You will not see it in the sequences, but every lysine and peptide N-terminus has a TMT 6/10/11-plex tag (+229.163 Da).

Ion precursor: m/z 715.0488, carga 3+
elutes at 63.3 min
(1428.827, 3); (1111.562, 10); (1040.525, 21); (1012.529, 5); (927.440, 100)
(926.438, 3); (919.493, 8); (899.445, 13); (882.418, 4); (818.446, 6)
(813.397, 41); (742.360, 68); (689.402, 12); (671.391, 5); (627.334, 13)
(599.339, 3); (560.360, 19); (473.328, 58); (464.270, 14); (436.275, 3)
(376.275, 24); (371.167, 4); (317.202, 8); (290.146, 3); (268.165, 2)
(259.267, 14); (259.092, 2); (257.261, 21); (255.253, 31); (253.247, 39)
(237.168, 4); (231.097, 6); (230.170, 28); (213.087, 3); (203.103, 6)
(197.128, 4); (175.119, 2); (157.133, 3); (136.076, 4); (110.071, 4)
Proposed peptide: SFYDANLALTEESPK - 0.99
Modifications: only the fixed ones
Chemical formula: C91[13C]8H153N19[15N]2O31
Precursor mass error: -0.2 ppm
Cleavages seen: 14 of 14
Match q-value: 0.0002
Measured neutral mass: 2142.125 Da
Peak assignments: y1 (376.28), y2 (473.33), y2 2+ (237.17), y3 (560.36), y4 (689.40), y5 (818.45), y6 (919.49), b1 (317.20), b2 (464.27), b3 (627.33), b4 (742.36), b5 (813.40), b6 (927.44), b7 (1040.53), b8 (1111.56), y4-H2O (671.39), a2 (436.28), a3 (599.34), a6 (899.45), a7 (1012.53), int. TE-CO (203.10), int. TE-H2O (213.09), int. TE (231.10), int. EE (259.09), Imm-Y (136.08), cleaved tag (230.17)

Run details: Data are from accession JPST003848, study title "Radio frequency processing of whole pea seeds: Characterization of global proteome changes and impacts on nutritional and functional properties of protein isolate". The biological material was derived from Lathyrus oleraceus subsp. oleraceus. Recorded for this sample: material: seed protein isolate. Protein digestion was performed with trypsin. Analysis was carried out on Q Exactive.